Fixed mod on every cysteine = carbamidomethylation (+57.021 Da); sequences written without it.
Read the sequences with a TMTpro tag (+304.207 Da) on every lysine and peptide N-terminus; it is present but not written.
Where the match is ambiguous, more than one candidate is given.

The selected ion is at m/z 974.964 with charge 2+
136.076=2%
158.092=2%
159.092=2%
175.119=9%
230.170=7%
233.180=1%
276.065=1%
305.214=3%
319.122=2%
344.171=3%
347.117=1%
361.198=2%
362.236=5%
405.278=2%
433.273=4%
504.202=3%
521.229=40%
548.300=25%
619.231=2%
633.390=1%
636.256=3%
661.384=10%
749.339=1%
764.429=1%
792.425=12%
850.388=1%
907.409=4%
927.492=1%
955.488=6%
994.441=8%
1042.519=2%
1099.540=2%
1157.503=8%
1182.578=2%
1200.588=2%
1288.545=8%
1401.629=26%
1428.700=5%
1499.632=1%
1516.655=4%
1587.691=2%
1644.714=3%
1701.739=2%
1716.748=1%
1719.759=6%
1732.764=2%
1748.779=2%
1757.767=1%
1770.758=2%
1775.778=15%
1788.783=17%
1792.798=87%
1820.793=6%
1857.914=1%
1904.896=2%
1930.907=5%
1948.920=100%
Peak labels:
ion	m/z
y1 +R	175.119
y2 +W	361.198
y3 +C	521.229
y4 +D	636.256
y5 +I	749.339
y6 +T	850.388
y7 +G	907.409
y8 +S	994.441
y9 +Y	1157.503
y10 +M	1288.545
y11 +I	1401.629
y12 +D	1516.655
y13 +A	1587.691
b1 +G	362.236
b2 +A	433.273
b3 +D	548.300
b4 +I	661.384
b5 +M	792.425
b6 +Y	955.488
b7 +S	1042.519
b8 +G	1099.540
b9 +T	1200.588
b11 +ID	1428.700
y1-NH3	158.092
y2-NH3	344.171
y3-NH3	504.202
y4-NH3	619.231
y12-NH3	1499.632
b9-H2O	1182.578
a2	405.278
a4	633.390
a5	764.429
a6	927.492
prec	1948.920
int DC	276.065
int CW-CO	319.122
int CW	347.117
imm. Y	136.076
imm. W	159.092
cleaved tag	305.214
Top candidate: GADIMYSGTIDCWR (confidence 99%)
Mods: only the fixed ones
Chemical formula: C78[13C]7H130N20[15N]2O26S2
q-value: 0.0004
Measured neutral mass: 1947.913 Da

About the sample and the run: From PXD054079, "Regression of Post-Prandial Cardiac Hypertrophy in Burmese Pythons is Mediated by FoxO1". Species sampled: Python bivittatus. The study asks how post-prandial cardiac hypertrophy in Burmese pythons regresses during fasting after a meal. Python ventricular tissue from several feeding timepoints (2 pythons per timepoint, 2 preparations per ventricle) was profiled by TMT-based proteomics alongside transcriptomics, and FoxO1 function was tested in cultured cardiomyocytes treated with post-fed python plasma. The digestion used trypsin. MS instrument: Q Exactive HF-X. Where isotope peaks gave a fragment's charge, it was converted to its singly charged m/z.